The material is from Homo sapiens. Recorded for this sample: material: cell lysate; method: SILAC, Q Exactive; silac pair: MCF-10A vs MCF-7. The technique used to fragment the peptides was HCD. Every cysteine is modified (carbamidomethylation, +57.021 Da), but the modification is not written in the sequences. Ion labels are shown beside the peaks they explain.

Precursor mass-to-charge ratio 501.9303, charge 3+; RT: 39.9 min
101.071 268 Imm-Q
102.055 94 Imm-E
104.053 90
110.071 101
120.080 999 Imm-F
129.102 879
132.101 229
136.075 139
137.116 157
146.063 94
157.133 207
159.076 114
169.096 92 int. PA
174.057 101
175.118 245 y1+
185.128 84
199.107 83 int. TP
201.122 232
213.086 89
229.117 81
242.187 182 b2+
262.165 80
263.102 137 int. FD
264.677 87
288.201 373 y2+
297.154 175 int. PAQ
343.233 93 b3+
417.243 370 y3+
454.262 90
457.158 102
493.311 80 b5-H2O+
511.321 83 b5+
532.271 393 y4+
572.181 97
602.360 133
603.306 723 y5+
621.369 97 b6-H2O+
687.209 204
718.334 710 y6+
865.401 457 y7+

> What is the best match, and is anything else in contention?
LKTPAQFDADELR (prob. 0.99)

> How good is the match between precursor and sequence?
theoretical_mz=501.9316; error=-2.5 ppm.

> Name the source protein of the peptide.
Annexin A1 (ANXA1, P04083), residues 112 to 124.

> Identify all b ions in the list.
b2, b3 and b5.